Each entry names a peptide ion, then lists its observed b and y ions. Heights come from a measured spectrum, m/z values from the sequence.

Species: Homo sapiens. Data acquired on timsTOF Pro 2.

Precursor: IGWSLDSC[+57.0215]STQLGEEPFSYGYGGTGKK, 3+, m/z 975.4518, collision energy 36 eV
```
- (357.1921,100) "b3"
- (557.3082,18) "b5"
- (631.3142,80) "y12(2+)"
- (672.3351,78) "b6"
- (710.3832,18) "y7"
- (1017.5000,77) "y10"
- (1406.1320,40) "y26(2+)"
- (1534.6842,47) "b14"
```

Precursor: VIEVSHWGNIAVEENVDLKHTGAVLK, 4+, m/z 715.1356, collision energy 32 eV
```
- (260.1969,19) "y2"
- (342.2024,8) "b3"
- (430.3024,58) "y4"
- (483.8084,23) "y9(2+)"
- (511.7563,100) "b9(2+)"
- (541.3218,43) "y10(2+)"
- (568.2984,45) "b10(2+)"
- (588.3715,80) "y6"
- (590.8561,24) "y11(2+)"
- (603.8170,66) "b11(2+)"
- (647.8775,42) "y12(2+)"
- (712.3988,20) "y13(2+)"
- (725.4305,21) "y7"
- (776.9201,39) "y14(2+)"
- (826.4543,37) "y15(2+)"
- (853.5254,64) "y8"
- (861.9729,27) "y16(2+)"
- (966.6095,19) "y9"
- (1004.0471,40) "y19(2+)"
- (1022.5054,8) "b9"
- (1097.0868,85) "y20(2+)"
- (1135.5818,8) "b20(2+)"
- (1135.5895,38) "b10"
- (1165.6162,9) "y21(2+)"
- (1180.7048,8) "y11"
- (1206.6266,20) "b11"
- (1677.8231,9) "b15"
```

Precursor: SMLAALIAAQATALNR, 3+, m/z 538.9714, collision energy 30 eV
```
- (289.1619,29) "y2"
- (403.2010,60) "b4"
- (473.2831,29) "y4"
- (574.3307,93) "y5"
- (587.3221,62) "b6"
- (645.3679,100) "y6"
- (915.5007,90) "y9"
- (1028.5847,57) "y10"
```

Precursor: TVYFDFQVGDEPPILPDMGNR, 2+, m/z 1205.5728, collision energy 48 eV
```
- (346.1833,12) "y3"
- (364.1867,57) "b3"
- (477.2238,49) "y4"
- (511.2551,28) "b4"
- (626.2820,34) "b5"
- (689.3035,92) "y6"
- (773.3505,23) "b6"
- (802.3876,26) "y7"
- (1000.4775,100) "b8"
- (1012.5244,46) "y9"
- (1109.5771,99) "y10"
- (1172.5259,13) "b10"
- (1238.6198,49) "y11"
- (1301.5685,54) "b11"
- (1398.6212,16) "b12"
- (1410.6682,37) "y13"
- (1509.7366,14) "y14"
- (1608.7581,30) "b14"
```

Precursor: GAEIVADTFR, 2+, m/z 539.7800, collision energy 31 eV
```
- (371.1925,41) "b4"
- (423.2350,60) "y3"
- (538.2620,53) "y4"
- (609.2991,100) "y5"
- (708.3675,83) "y6"
- (821.4516,23) "y7"
- (950.4942,37) "y8"
```

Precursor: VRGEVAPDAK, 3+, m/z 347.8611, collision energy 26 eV
```
- (218.1499,22) "y2"
- (256.1768,22) "b2"
- (313.1983,22) "b3"
- (333.1768,36) "y3"
- (430.2296,50) "y4"
- (442.2408,100) "b4"
- (501.2668,34) "y5"
- (541.3093,4) "b5"
- (612.3464,17) "b6"
- (824.4261,4) "b8"
```

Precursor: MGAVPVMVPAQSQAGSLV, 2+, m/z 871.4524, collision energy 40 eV
```
- (231.1703,34) "y2"
- (260.1064,56) "b3"
- (318.2024,24) "y3"
- (359.1747,84) "b4"
- (446.2609,44) "y5"
- (456.2275,31) "b5"
- (555.2960,66) "b6"
- (574.3195,28) "y6"
- (661.3515,41) "y7"
- (686.3364,84) "b7"
- (785.4048,100) "b8"
- (789.4101,7) "y8"
- (953.4947,16) "b10"
- (957.5000,82) "y10"
- (1056.5684,8) "y11"
- (1081.5533,7) "b11"
- (1168.5853,7) "b12"
- (1296.6439,19) "b13"
- (1367.6810,28) "b14"
- (1383.7301,17) "y14"
```

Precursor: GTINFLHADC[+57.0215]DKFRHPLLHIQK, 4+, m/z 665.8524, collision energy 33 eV
```
- (272.1605,41) "b3"
- (388.2554,68) "y3"
- (493.3007,12) "y8(2+)"
- (525.3143,59) "y4"
- (533.2719,54) "b5"
- (638.3984,100) "y5"
- (644.8855,73) "y10(2+)"
- (708.9330,17) "y11(2+)"
- (848.5353,30) "y7"
- (903.9752,12) "y14(2+)"
- (939.4938,73) "y15(2+)"
- (1008.0233,86) "y16(2+)"
- (1064.5653,43) "y17(2+)"
- (1068.5441,80) "b18(2+)"
- (1141.6953,27) "y9"
- (1416.8586,33) "y11"
```

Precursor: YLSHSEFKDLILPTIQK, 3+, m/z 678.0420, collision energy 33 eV
```
- (275.1714,36) "y2"
- (277.1547,24) "b2"
- (364.1867,15) "b3"
- (388.2554,18) "y3"
- (489.3031,23) "y4"
- (496.7455,11) "b8(2+)"
- (501.2456,5) "b4"
- (554.2589,32) "b9(2+)"
- (586.3559,100) "y5"
- (588.2776,13) "b5"
- (610.8010,48) "b10(2+)"
- (667.3430,52) "b11(2+)"
- (699.4399,47) "y6"
- (717.3203,5) "b6"
- (723.8850,13) "b12(2+)"
- (766.4401,16) "y13(2+)"
- (812.5240,37) "y7"
- (834.9696,28) "y14(2+)"
- (864.3887,23) "b7"
- (878.4856,26) "y15(2+)"
- (879.4772,6) "b15(2+)"
- (925.6081,29) "y8"
- (992.4836,31) "b8"
- (1040.6350,11) "y9"
- (1107.5105,14) "b9"
- (1220.5946,7) "b10"
- (1531.8730,6) "y13"
```

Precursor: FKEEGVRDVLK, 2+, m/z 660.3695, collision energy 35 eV
```
- (260.1969,32) "y2"
- (276.1707,34) "b2"
- (359.2653,14) "y3"
- (405.2133,35) "b3"
- (474.2922,30) "y4"
- (630.3933,38) "y5"
- (786.4832,59) "y7"
- (915.5258,100) "y8"
- (961.4738,14) "b8"
- (1044.5684,86) "y9"
- (1060.5422,46) "b9"
- (1172.6633,15) "y10"
- (1173.6262,77) "b10"
```

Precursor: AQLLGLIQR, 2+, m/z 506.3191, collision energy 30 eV
```
- (200.1030,14) "b2"
- (303.1775,3) "y2"
- (313.1870,22) "b3"
- (416.2616,32) "y3"
- (529.3456,32) "y4"
- (586.3671,100) "y5"
- (699.4512,66) "y6"
- (812.5353,48) "y7"
```

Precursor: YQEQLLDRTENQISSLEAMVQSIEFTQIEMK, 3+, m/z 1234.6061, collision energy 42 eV
```
- (278.1533,100) "y2"
- (407.1959,23) "y3"
- (421.1718,10) "b3"
- (520.2800,37) "y4"
- (648.3385,24) "y5"
- (749.3862,23) "y6"
- (896.4546,45) "y7"
- (1025.4972,14) "y8"
- (1060.0188,70) "b18(2+)"
- (1092.5499,24) "y19(2+)"
- (1125.5389,63) "b19(2+)"
- (1138.5813,10) "y9"
- (1156.5792,32) "y20(2+)"
- (1175.0732,27) "b20(2+)"
- (1225.6133,11) "y10"
- (1239.1025,40) "b21(2+)"
- (1282.6185,26) "b22(2+)"
- (1339.1605,27) "b23(2+)"
- (1353.6719,58) "y11"
- (1390.6598,21) "b11"
- (1403.6818,50) "b24(2+)"
- (1452.7402,11) "y12"
- (1464.2098,10) "y25(2+)"
- (1477.2161,72) "b25(2+)"
- (1583.7808,10) "y13"
- (1591.7692,58) "b27(2+)"
```